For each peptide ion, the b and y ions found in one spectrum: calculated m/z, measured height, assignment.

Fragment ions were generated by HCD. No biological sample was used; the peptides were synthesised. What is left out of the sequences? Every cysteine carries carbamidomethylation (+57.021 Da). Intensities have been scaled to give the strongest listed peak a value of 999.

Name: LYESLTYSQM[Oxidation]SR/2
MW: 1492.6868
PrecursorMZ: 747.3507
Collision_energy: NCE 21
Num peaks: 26
175.119 28 y1
262.151 68 y2
277.155 357 b2
406.197 217 b3
409.186 84 y3
444.698 9 y7++
493.229 149 b4
501.240 13 y8++
537.245 135 y4
544.756 15 y9++
606.313 210 b5
609.277 214 y10++
624.277 562 y5
690.809 104 y11++
707.361 171 b6
787.340 600 y6
870.424 89 b7
888.388 999 y7
957.456 29 b8
1001.472 186 y8
1085.515 17 b9
1088.504 327 y9
1217.547 281 y10
1232.550 22 b10
1319.582 11 b11
1380.610 7 y11

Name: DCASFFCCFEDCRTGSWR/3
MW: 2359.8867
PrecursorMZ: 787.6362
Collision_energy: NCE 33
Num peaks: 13
175.119 235 y1
276.065 375 b2
347.102 129 b3
461.719 590 y7++
519.233 128 y8++
606.299 129 y5
737.304 220 y11++
817.319 451 y12++
890.853 814 y13++
922.431 240 y7
964.387 460 y14++
1007.903 999 y15++
1043.422 838 y16++

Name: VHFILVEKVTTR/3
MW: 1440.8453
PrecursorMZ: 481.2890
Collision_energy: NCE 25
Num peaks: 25
175.119 14 y1
237.135 364 b2
238.645 14 y4++
276.167 11 y2
302.692 52 y5++
367.214 25 y6++
377.214 96 y3
384.203 57 b3
416.748 26 y7++
473.290 102 y8++
476.283 176 y4
483.792 5 b8++
497.287 35 b4
529.832 90 y9++
533.326 20 b9++
603.366 999 y10++
604.378 223 y5
610.371 79 b5
671.896 64 y11++
709.440 49 b6
733.420 73 y6
832.489 45 y7
838.482 45 b7
945.573 39 y8
966.577 6 b8

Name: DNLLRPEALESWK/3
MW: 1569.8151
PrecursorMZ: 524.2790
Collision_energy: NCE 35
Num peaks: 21
147.113 346 y1
230.077 673 b2
331.679 30 y5++
333.192 183 y2
343.161 56 b3
355.203 39 b6++
420.224 257 y3
480.245 94 y8++
549.267 269 y4
558.296 598 y9++
612.346 33 b5
614.838 999 y10++
619.822 12 b11++
662.351 135 y5
671.380 664 y11++
728.401 52 y12++
733.388 130 y6
838.442 14 b7
862.430 42 y7
909.479 20 b8
959.483 99 y8

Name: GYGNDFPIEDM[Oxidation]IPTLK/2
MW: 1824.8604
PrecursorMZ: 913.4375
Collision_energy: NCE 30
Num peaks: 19
147.113 60 y1
221.092 104 b2
260.197 56 y2
278.114 44 b3
361.245 47 y3
392.156 18 b4
458.297 722 y4
507.183 156 b5
571.381 65 y5
586.815 172 y10++
654.252 81 b6
660.349 56 y11++
718.417 64 y6
833.444 173 y7
962.486 210 y8
1075.570 102 y9
1172.623 999 y10
1319.692 129 y11
1434.719 41 y12

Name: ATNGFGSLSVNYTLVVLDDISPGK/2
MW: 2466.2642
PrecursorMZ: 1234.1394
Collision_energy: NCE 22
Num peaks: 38
147.113 24 y1
287.135 14 b3
301.187 999 y3
344.156 60 b4
388.219 760 y4
491.225 197 b5
501.303 153 y5
548.246 56 b6
616.330 223 y6
635.278 111 b7
731.357 620 y7
748.362 316 b8
835.394 154 b9
844.441 820 y8
934.463 169 b10
943.509 942 y9
989.031 46 y19++
1042.578 465 y10
1048.506 155 b11
1062.565 112 y20++
1091.076 230 y21++
1148.097 182 y22++
1155.662 243 y11
1211.569 181 b12
1256.710 424 y12
1312.617 67 b13
1419.773 278 y13
1425.701 103 b14
1524.769 271 b15
1533.816 793 y14
1623.838 187 b16
1632.884 293 y15
1719.916 802 y16
1736.922 90 b17
1833.000 156 y17
1920.032 85 y18
1966.976 40 b19
1977.054 220 y19

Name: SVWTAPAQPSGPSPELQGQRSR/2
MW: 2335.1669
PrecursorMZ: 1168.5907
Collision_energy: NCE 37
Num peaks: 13
175.119 243 y1
187.108 265 b2
262.151 188 y2
373.187 273 b3
474.235 270 b4
748.384 732 y14++
844.475 228 y7
896.458 999 y17++
931.977 311 y18++
982.501 157 y19++
1075.541 227 y20++
1495.761 242 y14
1791.910 274 y17

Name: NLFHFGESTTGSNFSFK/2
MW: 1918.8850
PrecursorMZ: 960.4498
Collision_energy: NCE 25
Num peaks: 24
147.113 44 y1
228.134 126 b2
294.181 108 y2
375.203 154 b3
381.213 131 y3
512.262 400 b4
528.282 43 y4
659.330 402 b5
716.352 116 b6
770.347 33 b14++
773.352 999 y14++
786.378 123 y7
845.394 217 b7
846.886 712 y15++
887.426 120 y8
903.428 85 y16++
932.426 37 b8
988.473 47 y9
1075.505 230 y10
1134.521 38 b10
1204.548 47 y11
1261.570 621 y12
1408.638 393 y13
1545.697 147 y14

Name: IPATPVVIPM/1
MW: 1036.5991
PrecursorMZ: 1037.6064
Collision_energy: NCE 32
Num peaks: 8
211.144 59 b2
247.111 172 y2
282.181 48 b3
360.195 43 y3
383.229 345 b4
579.350 271 b6
678.419 999 b7
791.503 298 b8

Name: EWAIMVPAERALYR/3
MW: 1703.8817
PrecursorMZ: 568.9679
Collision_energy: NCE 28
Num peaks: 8
175.119 52 y1
316.129 57 b2
387.166 55 b3
488.272 272 y8++
537.806 335 y9++
603.327 999 y10++
659.869 466 y11++
695.387 660 y12++